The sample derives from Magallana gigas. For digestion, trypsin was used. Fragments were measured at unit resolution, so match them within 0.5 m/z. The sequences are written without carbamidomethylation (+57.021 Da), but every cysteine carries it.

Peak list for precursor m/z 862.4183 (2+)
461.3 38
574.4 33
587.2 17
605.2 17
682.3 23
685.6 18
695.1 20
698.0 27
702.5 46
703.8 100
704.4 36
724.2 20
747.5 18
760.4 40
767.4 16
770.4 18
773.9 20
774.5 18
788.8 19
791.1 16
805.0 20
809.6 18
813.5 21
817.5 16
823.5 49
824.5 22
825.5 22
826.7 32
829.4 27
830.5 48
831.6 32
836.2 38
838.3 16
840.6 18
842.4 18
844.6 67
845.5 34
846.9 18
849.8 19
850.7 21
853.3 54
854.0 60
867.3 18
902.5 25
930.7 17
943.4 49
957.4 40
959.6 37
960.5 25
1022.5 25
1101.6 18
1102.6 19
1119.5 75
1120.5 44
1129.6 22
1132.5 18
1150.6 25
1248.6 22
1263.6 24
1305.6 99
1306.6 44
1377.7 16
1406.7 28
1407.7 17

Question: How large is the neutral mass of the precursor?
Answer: 1722.822 Da, from (m/z − 1.00728) × 2.

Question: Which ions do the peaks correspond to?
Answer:
y4 461.3
y5 574.4
y6 702.5
y7 830.5
y8 959.6
y9 1119.5
y10 1248.6
y11 1305.6
y12 1406.7
y12^2 703.8
y13^2 760.4
b6 605.2
b9 1022.5
b10 1150.6
b11 1263.6
b12 1377.7
y9-H2O 1101.6
b6-H2O 587.2
b10-H2O 1132.5
parent-H2O^2 853.3
y7+i 831.6
y8+i 960.5
y9+i 1120.5
y11+i 1306.6
y12+i 1407.7

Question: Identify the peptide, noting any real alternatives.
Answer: FGITGECEQQLNSIK (high)

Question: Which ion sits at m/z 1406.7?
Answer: That peak, m/z 1406.7, is y12: the last 12 residues (TGECEQQLNSIK), charge 1+.